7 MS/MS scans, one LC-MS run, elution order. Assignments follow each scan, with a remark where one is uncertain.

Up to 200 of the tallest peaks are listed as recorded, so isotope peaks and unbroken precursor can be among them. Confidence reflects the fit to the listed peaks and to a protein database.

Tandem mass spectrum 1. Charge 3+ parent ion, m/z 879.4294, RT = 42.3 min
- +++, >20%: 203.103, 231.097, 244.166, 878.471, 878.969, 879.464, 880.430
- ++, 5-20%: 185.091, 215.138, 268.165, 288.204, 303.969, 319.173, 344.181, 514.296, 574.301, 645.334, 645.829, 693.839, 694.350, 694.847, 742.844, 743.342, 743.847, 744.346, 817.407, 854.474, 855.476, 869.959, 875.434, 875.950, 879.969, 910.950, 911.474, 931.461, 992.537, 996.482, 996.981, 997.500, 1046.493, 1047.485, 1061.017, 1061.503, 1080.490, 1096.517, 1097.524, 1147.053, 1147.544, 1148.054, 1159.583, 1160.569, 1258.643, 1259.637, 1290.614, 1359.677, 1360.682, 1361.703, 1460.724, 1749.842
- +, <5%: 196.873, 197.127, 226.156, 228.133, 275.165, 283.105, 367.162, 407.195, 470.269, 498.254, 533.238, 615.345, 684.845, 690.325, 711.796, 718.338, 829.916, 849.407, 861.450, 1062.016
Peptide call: TEITAEGNASTTTTVIDNKN(deam)GC(cam)IPK
ID confidence: 0.95
Species: Mus musculus; Neutral mass: 2635.266 Da
Matched peaks:
197.127  internal IT-H2O
203.103  a2+
215.138  internal IT
226.156  y2-H2O+
231.097  b2+
244.166  y2+
344.181  b3+
498.254  b5-H2O+
574.301  y5+
817.407  y7+
875.434  y16++
910.950  y17++
931.461  y8+
996.482  y19++
996.981  y19++ M+1
1046.493  y9+
1061.017  y20++
1096.517  y21++
1147.053  y22++
1159.583  y10+
1258.643  y11+
1259.637  y11+ M+1
1359.677  y12+
1360.682  y12+ M+1
1460.724  y13+
1749.842  y16+

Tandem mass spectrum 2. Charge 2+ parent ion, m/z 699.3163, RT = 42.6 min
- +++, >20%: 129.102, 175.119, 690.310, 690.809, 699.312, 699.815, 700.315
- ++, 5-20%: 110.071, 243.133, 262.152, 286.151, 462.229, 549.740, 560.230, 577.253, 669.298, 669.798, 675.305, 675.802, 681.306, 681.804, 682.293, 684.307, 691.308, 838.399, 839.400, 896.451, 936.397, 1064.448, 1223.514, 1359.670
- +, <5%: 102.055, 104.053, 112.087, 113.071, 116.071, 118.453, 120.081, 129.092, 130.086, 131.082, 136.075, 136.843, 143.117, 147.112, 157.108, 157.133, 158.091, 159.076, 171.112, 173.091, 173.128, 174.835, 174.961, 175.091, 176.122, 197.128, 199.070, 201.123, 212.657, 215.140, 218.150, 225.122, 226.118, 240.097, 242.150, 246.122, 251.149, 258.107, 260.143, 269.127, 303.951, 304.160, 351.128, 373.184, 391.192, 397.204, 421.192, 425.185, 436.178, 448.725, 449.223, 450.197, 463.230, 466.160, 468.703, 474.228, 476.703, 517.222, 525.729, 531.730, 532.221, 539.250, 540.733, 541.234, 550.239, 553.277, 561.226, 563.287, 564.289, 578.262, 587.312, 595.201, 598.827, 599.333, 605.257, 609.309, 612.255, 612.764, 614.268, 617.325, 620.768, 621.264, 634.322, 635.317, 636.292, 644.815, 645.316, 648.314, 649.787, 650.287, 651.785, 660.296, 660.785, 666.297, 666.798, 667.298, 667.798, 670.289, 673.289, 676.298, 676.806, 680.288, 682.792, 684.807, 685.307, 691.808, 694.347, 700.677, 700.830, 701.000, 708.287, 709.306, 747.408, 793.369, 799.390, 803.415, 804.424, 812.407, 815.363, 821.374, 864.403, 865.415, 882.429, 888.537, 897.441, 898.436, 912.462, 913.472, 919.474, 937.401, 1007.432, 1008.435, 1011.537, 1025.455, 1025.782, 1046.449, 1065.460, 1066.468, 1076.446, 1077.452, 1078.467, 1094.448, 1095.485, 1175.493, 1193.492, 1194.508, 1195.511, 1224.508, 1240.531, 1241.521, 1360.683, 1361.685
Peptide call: VAEQELLDASER, carrying a calcium ion in place of two protons (+37.947 Da) at an undetermined site
ID confidence: 0.90
Species: Mus musculus; Neutral mass: 1396.618 Da
Matched peaks:
102.055  immonium E
112.087  immonium R-NH3
143.117  a2+
157.108  y1-H2O+
158.091  y1-NH3+
171.112  b2+
175.119  y1+
176.122  y1+ M+1
286.151  y2-H2O+
304.160  y2+
373.184  y3-H2O+
391.192  y3+
462.229  y4+
463.230  y4+ M+1
466.160  b4+
560.230  y5-NH3+
577.253  y5+
578.262  y5+ M+1
595.201  b5+
605.257  y10-H2O++
614.268  y10++
649.787  y11++
650.287  y11++ M+1
680.288  a6+
690.310  precursor-H2O++
690.809  precursor-H2O++ M+1
691.308  precursor-H2O++ M+2
691.808  precursor-H2O++ M+3
699.312  precursor++
699.815  precursor++ M+1
700.315  precursor++ M+2
708.287  b6+
793.369  a7+
803.415  y7+
804.424  y7+ M+1
821.374  b7+
936.397  b8+
937.401  b8+ M+1
1007.432  b9+
1008.435  b9+ M+1
1066.468  a10+
1076.446  b10-H2O+
1077.452  b10-H2O+ M+1
1094.448  b10+
1195.511  a11+
1223.514  b11+
1224.508  b11+ M+1

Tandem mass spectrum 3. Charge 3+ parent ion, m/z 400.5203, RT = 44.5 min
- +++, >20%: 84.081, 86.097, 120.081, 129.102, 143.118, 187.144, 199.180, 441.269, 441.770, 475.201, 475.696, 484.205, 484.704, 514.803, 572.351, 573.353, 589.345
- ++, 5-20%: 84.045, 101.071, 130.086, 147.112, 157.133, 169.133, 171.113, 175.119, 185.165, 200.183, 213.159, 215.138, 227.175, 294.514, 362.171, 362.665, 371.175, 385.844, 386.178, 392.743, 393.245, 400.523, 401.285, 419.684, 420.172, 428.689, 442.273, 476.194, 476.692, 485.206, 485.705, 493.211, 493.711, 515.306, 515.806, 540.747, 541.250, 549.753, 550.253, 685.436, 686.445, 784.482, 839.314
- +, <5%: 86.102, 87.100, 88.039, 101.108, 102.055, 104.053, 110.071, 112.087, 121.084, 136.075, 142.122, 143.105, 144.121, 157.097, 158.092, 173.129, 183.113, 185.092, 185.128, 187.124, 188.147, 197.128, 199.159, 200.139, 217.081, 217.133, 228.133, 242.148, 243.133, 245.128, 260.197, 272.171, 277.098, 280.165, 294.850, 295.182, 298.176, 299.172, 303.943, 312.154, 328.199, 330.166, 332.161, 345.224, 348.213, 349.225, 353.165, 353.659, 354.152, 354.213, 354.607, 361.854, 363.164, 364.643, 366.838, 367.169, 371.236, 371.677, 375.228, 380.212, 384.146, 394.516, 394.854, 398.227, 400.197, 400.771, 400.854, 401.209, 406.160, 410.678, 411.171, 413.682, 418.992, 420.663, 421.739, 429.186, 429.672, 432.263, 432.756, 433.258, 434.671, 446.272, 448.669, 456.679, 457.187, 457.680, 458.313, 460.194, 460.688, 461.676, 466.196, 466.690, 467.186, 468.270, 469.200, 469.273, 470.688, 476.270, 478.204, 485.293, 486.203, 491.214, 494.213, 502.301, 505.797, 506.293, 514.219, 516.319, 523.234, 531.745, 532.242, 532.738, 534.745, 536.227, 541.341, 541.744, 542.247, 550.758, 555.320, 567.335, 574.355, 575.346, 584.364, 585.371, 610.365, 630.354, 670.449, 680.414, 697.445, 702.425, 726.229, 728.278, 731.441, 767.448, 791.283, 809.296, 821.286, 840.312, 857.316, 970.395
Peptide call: no peptide assigned
Neutral mass: 1198.539 Da

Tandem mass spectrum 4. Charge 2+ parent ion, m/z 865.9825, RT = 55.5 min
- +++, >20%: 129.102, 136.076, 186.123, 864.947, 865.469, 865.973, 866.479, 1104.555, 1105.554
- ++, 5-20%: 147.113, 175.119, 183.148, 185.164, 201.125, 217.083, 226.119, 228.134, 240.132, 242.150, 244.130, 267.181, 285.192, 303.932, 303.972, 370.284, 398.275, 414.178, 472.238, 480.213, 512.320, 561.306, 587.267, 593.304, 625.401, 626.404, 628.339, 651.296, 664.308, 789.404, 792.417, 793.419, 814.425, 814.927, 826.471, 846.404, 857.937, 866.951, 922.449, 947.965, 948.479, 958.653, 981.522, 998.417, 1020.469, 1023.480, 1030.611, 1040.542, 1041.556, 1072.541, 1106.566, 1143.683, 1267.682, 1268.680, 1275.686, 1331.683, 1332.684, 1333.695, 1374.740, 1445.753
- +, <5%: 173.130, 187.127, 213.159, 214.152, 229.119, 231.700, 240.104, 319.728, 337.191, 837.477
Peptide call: GKVIGGLPDVVTIM(ox)EGK at M+2
ID confidence: 0.99
Species: Mus musculus; Neutral mass: 1729.950 Da (M+2 peak)
Matched peaks:
129.102  y1-H2O+
147.113  y1+
186.123  b2+
187.127  b2+ M+1
228.134  internal IGG
267.181  b3-H2O+
285.192  b3+
370.284  a4+
398.275  b4+
480.213  y4+
512.320  b6+
593.304  y5+
625.401  b7+
626.404  b7+ M+1
793.419  y7+
837.477  b9+
1104.555  y10+
1105.554  y10+ M+1
1106.566  y10+ M+2
1267.682  y13-CH4SO+
1268.680  y13-CH4SO+ M+1
1331.683  y13+
1332.684  y13+ M+1
1333.695  y13+ M+2

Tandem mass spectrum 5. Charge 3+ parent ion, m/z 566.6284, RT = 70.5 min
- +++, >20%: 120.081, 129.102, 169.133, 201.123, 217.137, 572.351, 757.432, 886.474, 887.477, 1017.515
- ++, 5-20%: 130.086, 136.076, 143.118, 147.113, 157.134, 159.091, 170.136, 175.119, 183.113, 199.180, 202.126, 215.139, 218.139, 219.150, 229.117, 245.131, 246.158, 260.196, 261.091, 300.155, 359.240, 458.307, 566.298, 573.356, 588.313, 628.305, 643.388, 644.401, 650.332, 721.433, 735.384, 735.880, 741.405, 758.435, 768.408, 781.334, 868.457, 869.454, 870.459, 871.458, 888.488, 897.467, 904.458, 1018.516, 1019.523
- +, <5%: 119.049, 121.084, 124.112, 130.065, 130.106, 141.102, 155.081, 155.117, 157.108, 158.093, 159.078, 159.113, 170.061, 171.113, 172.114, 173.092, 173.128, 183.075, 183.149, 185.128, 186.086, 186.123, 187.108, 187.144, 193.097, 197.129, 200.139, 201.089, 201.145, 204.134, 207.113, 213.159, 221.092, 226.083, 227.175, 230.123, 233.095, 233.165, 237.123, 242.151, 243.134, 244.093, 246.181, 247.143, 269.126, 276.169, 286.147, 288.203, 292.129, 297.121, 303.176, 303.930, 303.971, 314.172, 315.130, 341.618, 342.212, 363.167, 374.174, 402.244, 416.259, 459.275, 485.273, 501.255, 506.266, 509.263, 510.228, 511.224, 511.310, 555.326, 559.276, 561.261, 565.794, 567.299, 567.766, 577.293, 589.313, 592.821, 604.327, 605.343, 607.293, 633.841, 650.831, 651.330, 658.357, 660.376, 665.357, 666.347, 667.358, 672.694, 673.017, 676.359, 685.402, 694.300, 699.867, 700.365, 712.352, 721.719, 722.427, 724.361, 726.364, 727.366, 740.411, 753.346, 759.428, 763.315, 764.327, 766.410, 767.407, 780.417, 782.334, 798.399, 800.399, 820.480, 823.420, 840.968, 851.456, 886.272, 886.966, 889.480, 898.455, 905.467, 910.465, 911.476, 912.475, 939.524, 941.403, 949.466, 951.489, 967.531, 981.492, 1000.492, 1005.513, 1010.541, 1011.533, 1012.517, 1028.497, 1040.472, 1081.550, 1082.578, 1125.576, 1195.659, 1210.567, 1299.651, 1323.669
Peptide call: DLAVDSASPVYQAVIK plus a sodium ion in place of a proton (+21.982 Da), site not determined
ID confidence: 0.40
Neutral mass: 1696.863 Da
Matched peaks:
129.102  y1-H2O+
130.086  y1-NH3+
130.106  y1-H2O+ M+1
136.076  immonium Y
147.113  y1+
201.123  a2+
202.126  a2+ M+1
229.117  b2+
230.123  b2+ M+1
260.196  y2+
300.155  b3+
459.275  y8++
650.332  y12++
650.831  y12++ M+1
651.330  y12++ M+2
694.300  b7+
699.867  y13++
700.365  y13++ M+1
735.384  y14++
735.880  y14++ M+1
763.315  b8-H2O+
781.334  b8+
782.334  b8+ M+1
1299.651  y12+

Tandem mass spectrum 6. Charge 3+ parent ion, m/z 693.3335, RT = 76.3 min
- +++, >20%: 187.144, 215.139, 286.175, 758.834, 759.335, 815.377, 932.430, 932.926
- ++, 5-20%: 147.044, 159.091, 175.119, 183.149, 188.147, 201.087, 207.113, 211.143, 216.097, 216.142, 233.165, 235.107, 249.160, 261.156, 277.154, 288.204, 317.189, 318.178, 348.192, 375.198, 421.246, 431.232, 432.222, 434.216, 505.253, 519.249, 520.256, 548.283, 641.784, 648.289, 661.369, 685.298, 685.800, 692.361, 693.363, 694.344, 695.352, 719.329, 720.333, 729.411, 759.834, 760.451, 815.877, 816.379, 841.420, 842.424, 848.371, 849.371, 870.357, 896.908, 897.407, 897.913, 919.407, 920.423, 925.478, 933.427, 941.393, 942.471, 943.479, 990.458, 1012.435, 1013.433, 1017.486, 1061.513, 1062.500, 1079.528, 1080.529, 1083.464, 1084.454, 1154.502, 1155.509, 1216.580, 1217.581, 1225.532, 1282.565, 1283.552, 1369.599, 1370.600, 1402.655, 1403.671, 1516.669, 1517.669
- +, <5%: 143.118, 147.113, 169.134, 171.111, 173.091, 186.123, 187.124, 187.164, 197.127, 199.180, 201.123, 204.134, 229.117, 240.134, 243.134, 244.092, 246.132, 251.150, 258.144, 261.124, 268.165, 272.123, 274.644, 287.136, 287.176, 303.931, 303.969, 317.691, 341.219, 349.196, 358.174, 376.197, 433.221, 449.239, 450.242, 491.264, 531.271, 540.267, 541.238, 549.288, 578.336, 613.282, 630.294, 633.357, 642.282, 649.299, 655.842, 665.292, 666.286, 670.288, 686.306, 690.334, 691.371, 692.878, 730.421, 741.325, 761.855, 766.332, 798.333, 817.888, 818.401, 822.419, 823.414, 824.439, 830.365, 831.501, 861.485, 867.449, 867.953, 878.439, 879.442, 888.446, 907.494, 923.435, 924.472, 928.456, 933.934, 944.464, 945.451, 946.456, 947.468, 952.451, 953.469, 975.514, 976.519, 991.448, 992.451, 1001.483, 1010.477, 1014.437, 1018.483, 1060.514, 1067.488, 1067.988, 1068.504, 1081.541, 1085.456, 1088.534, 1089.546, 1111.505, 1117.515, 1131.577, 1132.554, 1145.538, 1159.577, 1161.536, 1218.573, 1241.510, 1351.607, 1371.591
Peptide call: no confident match
Neutral mass: 2076.979 Da

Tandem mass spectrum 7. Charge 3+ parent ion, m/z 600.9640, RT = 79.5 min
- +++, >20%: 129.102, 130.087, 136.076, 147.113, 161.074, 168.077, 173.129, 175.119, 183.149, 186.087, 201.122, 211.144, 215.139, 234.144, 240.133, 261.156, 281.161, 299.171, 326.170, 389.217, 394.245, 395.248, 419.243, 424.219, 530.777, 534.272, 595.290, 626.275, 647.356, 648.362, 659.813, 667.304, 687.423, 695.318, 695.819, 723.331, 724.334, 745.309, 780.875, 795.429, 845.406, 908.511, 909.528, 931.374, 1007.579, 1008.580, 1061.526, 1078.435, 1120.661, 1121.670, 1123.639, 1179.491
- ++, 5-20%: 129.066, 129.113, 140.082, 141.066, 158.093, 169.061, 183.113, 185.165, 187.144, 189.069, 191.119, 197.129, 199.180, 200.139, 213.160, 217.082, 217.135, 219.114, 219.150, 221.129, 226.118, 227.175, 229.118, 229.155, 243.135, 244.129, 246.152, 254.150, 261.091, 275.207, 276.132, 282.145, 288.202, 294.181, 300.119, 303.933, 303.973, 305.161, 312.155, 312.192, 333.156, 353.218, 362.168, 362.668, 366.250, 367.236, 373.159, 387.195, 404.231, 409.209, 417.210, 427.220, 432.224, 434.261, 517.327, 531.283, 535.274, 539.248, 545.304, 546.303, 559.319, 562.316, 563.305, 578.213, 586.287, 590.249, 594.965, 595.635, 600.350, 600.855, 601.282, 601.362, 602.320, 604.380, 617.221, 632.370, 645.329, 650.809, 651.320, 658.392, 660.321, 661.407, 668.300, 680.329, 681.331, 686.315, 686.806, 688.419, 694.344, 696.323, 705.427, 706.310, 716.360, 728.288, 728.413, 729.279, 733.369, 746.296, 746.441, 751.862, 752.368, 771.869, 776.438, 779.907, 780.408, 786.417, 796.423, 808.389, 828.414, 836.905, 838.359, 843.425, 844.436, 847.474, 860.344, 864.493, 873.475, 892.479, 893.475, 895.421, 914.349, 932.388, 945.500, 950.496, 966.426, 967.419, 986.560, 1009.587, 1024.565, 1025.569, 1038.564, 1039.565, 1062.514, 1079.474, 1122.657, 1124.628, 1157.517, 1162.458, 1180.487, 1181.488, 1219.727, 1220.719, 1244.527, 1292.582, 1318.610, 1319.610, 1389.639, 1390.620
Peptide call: QGLLPLTFADPSDYNK and a sodium ion in place of a proton (+21.982 Da), position not fixed by the fragments
ID confidence: 0.90
Species: Mus musculus; Neutral mass: 1799.870 Da
Matched peaks:
129.102  y1-H2O+
130.087  y1-NH3+
136.076  immonium Y
147.113  y1+
158.093  a2+
168.077  b2-H2O+
169.061  b2-NH3+
186.087  b2+
244.129  y2-NH3+
261.156  y2+
281.161  b3-H2O+
282.145  b3-NH3+
294.181  internal PLT-H2O
299.171  b3+
300.119  internal PSD
312.192  internal PLT
362.168  y6++
362.668  y6++ M+1
394.245  b4-H2O+
395.248  b4-H2O+ M+1
424.219  y3+
539.248  y4+
590.249  y10++
594.965  precursor-H2O+++
595.290  precursor-NH3+++
604.380  b6-H2O+
626.275  y5+
667.304  internal PLTFAD(na)
686.315  y12-H2O++
686.806  y12-NH3++
695.318  y12++
695.819  y12++ M+1
696.323  y12++ M+2
705.427  b7-H2O+
706.310  y6-NH3+
723.331  y6+
724.334  y6+ M+1
751.862  y13++
752.368  y13++ M+1
836.905  y15++
860.344  y7+
914.349  y8-NH3+
931.374  y8+
1061.526  b10-NH3+
1078.435  y9+
1162.458  y10-NH3+
1179.491  y10+
1180.487  y10+ M+1
1181.488  y10+ M+2
1292.582  y11+
1389.639  y12+

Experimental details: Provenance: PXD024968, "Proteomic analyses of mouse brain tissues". Organism of origin: Mus musculus. The enzyme used for digestion was trypsin. The measurements used Q Exactive HF as the mass spectrometer and HCD for fragmentation.